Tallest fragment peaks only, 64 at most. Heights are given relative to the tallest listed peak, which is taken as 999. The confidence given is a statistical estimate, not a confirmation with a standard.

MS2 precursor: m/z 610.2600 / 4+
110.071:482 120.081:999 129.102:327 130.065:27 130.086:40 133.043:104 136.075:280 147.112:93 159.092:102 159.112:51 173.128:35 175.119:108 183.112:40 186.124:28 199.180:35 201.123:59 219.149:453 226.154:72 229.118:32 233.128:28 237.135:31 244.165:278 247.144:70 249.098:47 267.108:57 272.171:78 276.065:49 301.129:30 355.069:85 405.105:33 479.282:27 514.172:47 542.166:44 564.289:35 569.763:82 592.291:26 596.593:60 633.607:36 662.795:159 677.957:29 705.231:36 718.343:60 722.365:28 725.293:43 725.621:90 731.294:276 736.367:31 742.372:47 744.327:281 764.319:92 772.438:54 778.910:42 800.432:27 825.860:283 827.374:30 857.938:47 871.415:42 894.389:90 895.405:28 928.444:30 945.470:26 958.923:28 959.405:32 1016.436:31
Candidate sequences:
#1 FVC(+57.02)DEHYYGEGC(+57.02)SVFC(+57.02)RPR: very strong, 99%
PTMs: carbamidomethylation on C3, carbamidomethylation on C12 and carbamidomethylation on C16
Molecular formula: C105H148N30O32S3
Theoretical neutral mass: 2437.0038 Da
Cleavages seen: 10 of 18
Species: Homo sapiens
Precursor neutral mass: 2437.011 Da
Order taken from the database: D4-E5, G9-E10, G11-R17
Interpreted peaks: 110.071 = Imm-H; 120.081 = Imm-F; 133.043 = Imm-C(cam); 136.075 = Imm-Y; 175.119 = y1+; 219.149 = a2+; 247.144 = b2+; 249.098 = internal EH-H2O; 267.108 = internal EH; 272.171 = y2+; 276.065 = internal C(+57.02)D; 301.129 = internal HY; 405.105 = internal C(+57.02)DE; 542.166 = internal C(+57.02)DEH; 569.763 = y9++; 596.593 = y14+++; 662.795 = y11++; 677.957 = y16+++; 718.343 = y5-NH3+; 731.294 = y17+++; 744.327 = y12++; 764.319 = y18+++; 825.860 = y13++; 894.389 = y14++

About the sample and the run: The sample was sourced from Homo sapiens. Experimental condition: material: urine; clinical group: healthy; extract: protein fraction (ultrafiltration retentate, digested); fraction: fraction 7-9; method: LC-MS/MS, Q Exactive. The method of fragmentation was HCD.